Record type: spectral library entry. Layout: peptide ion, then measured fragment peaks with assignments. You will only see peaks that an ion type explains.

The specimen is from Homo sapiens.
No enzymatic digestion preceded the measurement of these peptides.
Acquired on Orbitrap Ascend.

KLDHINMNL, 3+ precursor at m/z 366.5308
110.0714	7	immonium H
132.1021	8	y(1)+
218.0959	3	int. NM-CO
246.0908	3	int. NM
253.0932	5	int. DH
477.2463	6	b(4)-NH3+
480.2215	4	int. DHIN
494.2729	23	b(4)+
579.3607	3	a(5)+
607.3573	15	b(5)+
704.3769	64	b(6)-NH3+
721.3969	100	b(6)+
852.4407	4	b(7)+
949.4546	5	b(8)-NH3+
Match confidence: almost certain

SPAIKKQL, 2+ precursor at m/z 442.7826
157.0974	27	a(2)+
185.0922	14	b(2)+
238.1184	8	b(3)-H2O+
242.1507	5	y(2)-H2O+
256.1294	15	b(3)+
260.1612	5	y(2)+
377.2365	9	b(7)++
388.2560	5	y(3)+
390.7533	8	y(7)-NH3++
516.3521	11	y(4)+
625.4053	5	b(6)+
629.4358	13	y(5)+
683.4449	6	y(6)-NH3+
700.4722	29	y(6)+
797.5251	67	y(7)+
884.5590	100	precursor+
Match confidence: almost certain

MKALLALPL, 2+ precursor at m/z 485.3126
229.1547	100	y(2)+
298.2130	4	int. ALL
342.2401	4	y(3)+
369.2498	7	int. ALLA
444.2649	4	b(4)+
557.3488	5	b(5)+
600.3881	3	a(6)+
628.3852	18	b(6)+
713.4747	7	a(7)+
723.4576	3	b(7)-H2O+
741.4695	36	b(7)+
Match confidence: almost certain

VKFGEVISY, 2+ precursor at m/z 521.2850
120.0808	9	immonium F
136.0757	48	immonium Y
182.0813	91	y(1)+
201.1233	7	int. IS
228.1710	12	b(2)+
251.1026	10	y(2)-H2O+
269.1133	100	y(2)+
334.1395	12	int. FGE
433.2082	17	int. FGEV
561.3041	16	b(5)+
660.3713	42	b(6)+
745.4604	14	a(7)+
773.4557	69	b(7)+
842.4769	10	b(8)-H2O+
860.4875	29	b(8)+
942.4962	13	y(8)+
Match confidence: almost certain

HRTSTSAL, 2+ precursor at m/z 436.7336
110.0715	7	immonium H
132.1020	15	y(1)+
203.1393	15	y(2)+
277.1411	3	b(2)-NH3+
283.1461	4	b(5)-H2O++
292.1514	4	b(5)++
294.1682	6	b(2)+
565.2846	8	b(5)-H2O+
583.2975	10	b(5)+
642.3298	15	a(6)+
652.3160	87	b(6)-H2O+
670.3272	78	b(6)+
713.3696	54	a(7)+
723.3526	40	b(7)-H2O+
724.3440	2	b(7)-NH3+
735.4040	5	y(7)+
741.3646	100	b(7)+
Match confidence: almost certain

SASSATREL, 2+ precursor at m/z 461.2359
131.0816	40	a(2)+
147.0765	5	int. SS-CO
157.0609	3	int. SS-H2O
159.0766	10	b(2)+
173.0919	2	int. AT
175.0713	3	int. SS
228.0982	8	b(3)-H2O+
243.1343	2	y(2)-H2O+
246.1086	4	b(3)+
329.6796	2	y(6)-H2O++
417.2464	3	y(3)+
452.2282	4	precursor-H2O++
518.2936	25	y(4)+
589.3309	34	y(5)+
658.3527	4	y(6)-H2O+
676.3617	37	y(6)+
745.3853	17	y(7)-H2O+
763.3951	100	y(7)+
816.4261	3	y(8)-H2O+
834.4323	3	y(8)+
Match confidence: almost certain